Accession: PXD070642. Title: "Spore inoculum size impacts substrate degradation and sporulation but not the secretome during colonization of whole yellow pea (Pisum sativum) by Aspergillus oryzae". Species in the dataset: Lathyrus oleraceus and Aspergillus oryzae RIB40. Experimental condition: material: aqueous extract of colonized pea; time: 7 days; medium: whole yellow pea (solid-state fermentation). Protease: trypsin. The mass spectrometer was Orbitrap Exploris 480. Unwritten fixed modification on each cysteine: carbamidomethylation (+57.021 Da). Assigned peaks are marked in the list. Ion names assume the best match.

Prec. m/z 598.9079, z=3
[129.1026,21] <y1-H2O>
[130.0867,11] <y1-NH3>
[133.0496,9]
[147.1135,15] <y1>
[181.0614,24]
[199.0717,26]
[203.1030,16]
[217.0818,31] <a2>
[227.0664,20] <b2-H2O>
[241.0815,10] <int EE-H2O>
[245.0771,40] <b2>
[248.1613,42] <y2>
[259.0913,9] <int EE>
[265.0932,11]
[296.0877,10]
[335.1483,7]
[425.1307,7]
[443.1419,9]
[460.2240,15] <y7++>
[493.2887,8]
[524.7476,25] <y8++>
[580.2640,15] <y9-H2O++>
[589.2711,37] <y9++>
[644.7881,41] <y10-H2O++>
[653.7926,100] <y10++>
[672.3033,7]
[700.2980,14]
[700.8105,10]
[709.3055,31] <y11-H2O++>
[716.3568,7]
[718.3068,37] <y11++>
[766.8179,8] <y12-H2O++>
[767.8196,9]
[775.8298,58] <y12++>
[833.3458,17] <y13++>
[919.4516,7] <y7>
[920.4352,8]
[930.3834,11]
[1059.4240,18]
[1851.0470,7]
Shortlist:
  EDDEEEEQREEETK (confident, 99%)
Mods: none
Molecular formula: C69H107N19O37
Mass error: -3.1 ppm
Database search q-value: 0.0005
Measured neutral mass: 1793.702 Da
Peptide ends: one end was not made by the enzyme
Order taken from the database: Q8-E12